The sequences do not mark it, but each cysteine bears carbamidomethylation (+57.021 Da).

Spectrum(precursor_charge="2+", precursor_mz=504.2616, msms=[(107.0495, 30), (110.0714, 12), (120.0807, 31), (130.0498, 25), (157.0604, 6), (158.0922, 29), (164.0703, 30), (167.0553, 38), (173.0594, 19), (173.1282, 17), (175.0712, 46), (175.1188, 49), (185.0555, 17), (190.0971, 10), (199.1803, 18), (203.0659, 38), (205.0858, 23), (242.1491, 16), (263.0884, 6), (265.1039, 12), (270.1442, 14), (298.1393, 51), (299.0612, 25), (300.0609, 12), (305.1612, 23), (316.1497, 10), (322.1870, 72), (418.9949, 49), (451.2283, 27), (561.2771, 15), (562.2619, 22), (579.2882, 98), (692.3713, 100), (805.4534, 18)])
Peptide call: DSLLQEFR, confident
Modified residues: none
Calculated monoisotopic mass: 1006.5084 Da
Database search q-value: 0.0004
Protein: Protein AMBP (Ambp, Q64240)
Taxon: Rattus norvegicus
Order taken from the database: D1-S2
Marked peaks: y5 692.3713, y4 579.2882, y2 322.1870, b3-H2O 298.1393, y1 175.1188, a2 175.0712, b2 203.0659, F immonium 120.0807, y1-NH3 158.0922, y3 451.2283, y2-NH3 305.1612, y4-NH3 562.2619, y6 805.4534, b2-H2O 185.0555, LQ internal 242.1491, y4-H2O 561.2771, b3 316.1497

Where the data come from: The sample derives from Rattus norvegicus. Experimental condition: method: nanoLC-MS/MS, data-dependent acquisition, label-free. The protein sample was treated with trypsin for digestion.